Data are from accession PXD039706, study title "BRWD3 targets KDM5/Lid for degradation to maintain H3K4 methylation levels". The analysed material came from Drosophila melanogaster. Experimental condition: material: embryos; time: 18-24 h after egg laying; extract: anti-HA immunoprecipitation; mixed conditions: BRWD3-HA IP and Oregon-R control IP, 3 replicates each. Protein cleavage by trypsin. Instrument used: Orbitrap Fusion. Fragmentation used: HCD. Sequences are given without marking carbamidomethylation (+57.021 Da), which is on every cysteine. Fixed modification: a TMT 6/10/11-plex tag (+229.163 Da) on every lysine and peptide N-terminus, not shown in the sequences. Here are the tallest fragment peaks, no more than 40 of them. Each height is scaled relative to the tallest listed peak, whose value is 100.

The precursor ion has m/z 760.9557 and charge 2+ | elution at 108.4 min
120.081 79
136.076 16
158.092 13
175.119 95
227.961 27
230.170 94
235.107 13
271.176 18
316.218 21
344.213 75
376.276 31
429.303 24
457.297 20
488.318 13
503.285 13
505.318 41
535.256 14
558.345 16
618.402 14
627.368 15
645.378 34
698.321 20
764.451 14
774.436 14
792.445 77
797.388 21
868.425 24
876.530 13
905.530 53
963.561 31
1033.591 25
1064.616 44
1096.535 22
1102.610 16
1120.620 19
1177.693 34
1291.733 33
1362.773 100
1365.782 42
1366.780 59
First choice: NITSFIQSLLR (confidence 99%)
Modified residues: only the fixed ones | Calculated monoisotopic mass: 1519.8925 Da | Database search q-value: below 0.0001 | Organism: Drosophila melanogaster | Neutral mass: 1519.897 Da
Peaks accounted for: y1 +R 175.119 | y4 +SLL 488.318 | y7 +FIQ 876.530 | y8 +S 963.561 | y9 +T 1064.616 | y10 +I 1177.693 | b1 +N 344.213 | b2 +I 457.297 | b3 +T 558.345 | b4 +S 645.378 | b5 +F 792.445 | b6 +I 905.530 | b7 +Q 1033.591 | b8 +S 1120.620 | y1-NH3 158.092 | y2-NH3 271.176 | b4-H2O 627.368 | b5-H2O 774.436 | b8-H2O 1102.610 | a1 316.218 | a2 429.303 | a5 764.451 | internal SF 235.107 | imm(F) 120.081 | intact tag 230.170